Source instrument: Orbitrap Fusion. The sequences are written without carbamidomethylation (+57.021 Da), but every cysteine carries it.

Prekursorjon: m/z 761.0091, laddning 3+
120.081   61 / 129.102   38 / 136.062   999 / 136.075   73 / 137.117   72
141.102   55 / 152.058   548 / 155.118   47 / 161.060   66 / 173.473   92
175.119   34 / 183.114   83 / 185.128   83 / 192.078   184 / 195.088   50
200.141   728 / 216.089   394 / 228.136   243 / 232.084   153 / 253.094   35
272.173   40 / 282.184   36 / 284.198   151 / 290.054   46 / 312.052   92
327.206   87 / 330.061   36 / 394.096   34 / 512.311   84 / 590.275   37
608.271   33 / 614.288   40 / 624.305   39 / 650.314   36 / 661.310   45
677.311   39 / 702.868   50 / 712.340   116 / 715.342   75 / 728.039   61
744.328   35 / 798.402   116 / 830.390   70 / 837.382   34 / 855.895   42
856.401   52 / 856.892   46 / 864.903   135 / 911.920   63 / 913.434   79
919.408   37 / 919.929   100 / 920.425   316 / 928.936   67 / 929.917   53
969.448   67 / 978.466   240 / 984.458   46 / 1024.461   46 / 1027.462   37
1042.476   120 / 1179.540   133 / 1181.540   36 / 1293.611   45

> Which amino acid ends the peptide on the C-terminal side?
Arginine, i.e. R.

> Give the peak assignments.
185.128 is y(1), 200.141 is a(2), 228.136 is b(2), 284.198 is y(2), 327.206 is b(3), 512.311 is y(4), 590.275 is y(10)²⁺, 715.342 is y(12)²⁺, 798.402 is y(7), 830.390 is y(14)²⁺, 864.903 is y(15)-H3PO4²⁺, 913.434 is y(8), 928.936 is y(16)-H3PO4²⁺, 978.466 is y(17)-H3PO4²⁺, 1024.461 is y(9)-H2O, 1027.462 is y(17)²⁺, 1042.476 is y(9), 1179.540 is y(10)

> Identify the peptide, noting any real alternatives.
NIVQS(+79.97)TEHLHEDNGDVEVR(+10.01)
Probability: 95%
Alternative assignments: -

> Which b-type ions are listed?
b2 and b3.

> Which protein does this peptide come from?
ATPase family AAA domain-containing protein 2 (ATAD2, Q6PL18), residues 137 to 155.

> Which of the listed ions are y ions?
y1, y2, y4, y7, y8, y9, y10, y12, y14 and y17.

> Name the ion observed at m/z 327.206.
For m/z 327.206, the assignment is b(3): the first 3 residues (NIV), charge 1+.